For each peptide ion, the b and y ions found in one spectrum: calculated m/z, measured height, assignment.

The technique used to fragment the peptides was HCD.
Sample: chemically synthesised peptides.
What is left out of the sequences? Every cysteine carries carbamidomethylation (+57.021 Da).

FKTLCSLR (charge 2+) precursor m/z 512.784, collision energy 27
175.119;3 "y1"
276.171;34 "b2"
375.235;3 "y3"
377.218;6 "b3"
439.250;23 "y7(2+)"
490.302;2 "b4"
535.266;13 "y4"
648.350;19 "y5"
749.397;100 "y6"
877.492;2 "y7"

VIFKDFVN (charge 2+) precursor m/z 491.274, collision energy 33
133.061;100 "y1"
213.160;39 "b2"
232.129;8 "y2"
603.350;13 "b5"
622.320;20 "y5"
750.419;33 "b6"
769.388;71 "y6"
849.487;5 "b7"
882.472;9 "y7"

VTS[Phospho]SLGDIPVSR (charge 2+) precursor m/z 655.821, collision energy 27
175.119;5 "y1"
201.123;17 "b2"
262.151;6 "y2"
361.219;2 "y3"
368.122;4 "b3"
455.154;4 "b4"
458.272;85 "y4"
568.238;2 "b5"
571.356;34 "y5"
686.383;18 "y6"
740.286;8 "b7"
743.405;100 "y7"
856.489;20 "y8"
943.521;14 "y9"
1110.519;18 "y10"
1211.567;2 "y11"

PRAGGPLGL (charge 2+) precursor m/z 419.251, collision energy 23
132.102;23 "y1"
189.123;67 "y2"
254.161;3 "b2"
268.651;44 "b6(2+)"
302.207;1 "y3"
325.198;18 "b3"
353.703;20 "b8(2+)"
382.220;1 "b4"
399.260;3 "y4"
439.241;17 "b5"
456.282;1 "y5"
536.294;3 "b6"
584.340;1 "y7"
649.378;100 "b7"
706.399;50 "b8"
740.441;1 "y8"

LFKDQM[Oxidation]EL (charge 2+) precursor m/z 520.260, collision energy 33
132.102;31 "y1"
261.160;25 "b2"
316.674;3 "b5(2+)"
389.255;2 "b3"
390.184;7 "y6(2+)"
408.180;14 "y3"
454.713;6 "b7(2+)"
504.282;11 "b4"
536.238;4 "y4"
632.340;16 "b5"
651.265;4 "y5"
779.376;100 "b6"
908.418;24 "b7"
926.429;58 "y7"

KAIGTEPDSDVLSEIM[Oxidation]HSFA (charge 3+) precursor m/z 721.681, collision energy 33
200.139;5 "b2"
237.123;10 "y2"
313.223;10 "b3"
324.155;2 "y3"
361.171;2 "y6(2+)"
370.245;4 "b4"
406.711;2 "b8(2+)"
450.227;4 "b9(2+)"
461.214;28 "y4"
469.208;2 "y8(2+)"
471.293;13 "b5"
507.741;16 "b10(2+)"
525.750;3 "y9(2+)"
557.275;6 "b11(2+)"
600.335;51 "b6"
608.250;16 "y5"
657.333;9 "b13(2+)"
721.334;21 "y6"
812.415;12 "b8"
850.376;14 "y7"
899.447;6 "b9"
937.408;43 "y8"
963.959;5 "b18(2+)"
1014.474;100 "b10"
1050.492;16 "y9"
1113.542;52 "b11"
1226.626;5 "b12"

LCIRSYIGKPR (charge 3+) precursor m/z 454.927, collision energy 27
175.119;1 "y1"
229.148;3 "y4(2+)"
272.172;9 "y2"
274.122;8 "b2"
285.690;4 "y5(2+)"
397.205;5 "b6(2+)"
400.267;3 "y3"
457.288;48 "y4"
488.788;6 "y8(2+)"
543.307;1 "b4"
545.330;64 "y9(2+)"
570.372;9 "y5"
625.345;100 "y10(2+)"
630.339;3 "b5"
793.403;24 "b6"
820.468;1 "y7"
906.487;3 "b7"
963.508;2 "b8"